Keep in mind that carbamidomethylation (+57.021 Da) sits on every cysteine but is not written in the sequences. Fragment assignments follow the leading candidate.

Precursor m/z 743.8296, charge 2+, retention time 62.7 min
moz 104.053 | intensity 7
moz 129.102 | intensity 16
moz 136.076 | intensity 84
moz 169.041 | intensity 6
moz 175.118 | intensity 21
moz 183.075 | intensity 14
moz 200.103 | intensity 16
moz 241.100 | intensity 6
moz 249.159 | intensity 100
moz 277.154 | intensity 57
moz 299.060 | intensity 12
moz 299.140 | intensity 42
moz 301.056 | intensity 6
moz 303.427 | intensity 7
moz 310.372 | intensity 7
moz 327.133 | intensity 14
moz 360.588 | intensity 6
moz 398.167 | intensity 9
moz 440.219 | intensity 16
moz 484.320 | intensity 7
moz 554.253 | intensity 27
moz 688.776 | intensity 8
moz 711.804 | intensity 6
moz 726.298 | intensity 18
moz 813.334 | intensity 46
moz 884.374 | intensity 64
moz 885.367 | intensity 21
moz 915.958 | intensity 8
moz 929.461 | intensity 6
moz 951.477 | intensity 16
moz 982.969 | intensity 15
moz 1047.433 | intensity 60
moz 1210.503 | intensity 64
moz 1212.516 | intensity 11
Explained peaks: 136.076 (imm Y); 175.118 (y1); 249.159 (a2); 277.154 (b2); 299.140 (int(YY-CO)); 327.133 (int(YY)); 398.167 (y7-H2O++); 440.219 (b3); 554.253 (y4); 726.298 (y6); 813.334 (y7); 884.374 (y8); 1047.433 (y9); 1210.503 (y10)
Assignment: YIYYASGDSYER
Chance of being right: 0.99
Molecular formula: C68H91N15O23; Error: +2.3 ppm; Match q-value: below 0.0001; Protein match: Chaperone protein HtpG (htpG, A0ABN3ZK14); Residues: 432-443; Protein's organism: Bacillus atrophaeus; Precursor neutral mass: 1485.645 Da; Order taken from the database: Y1-I2, G7-D8, S9-E11

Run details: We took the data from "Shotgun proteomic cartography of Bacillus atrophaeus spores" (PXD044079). The sample under study is from Bacillus atrophaeus ATCC 9372. Recorded for this sample: strain: ATCC 9372; material: spores; extract: SDS-PAGE single band, trypsin digest. Cleavage enzyme: trypsin. Note that the instrument was Q Exactive HF.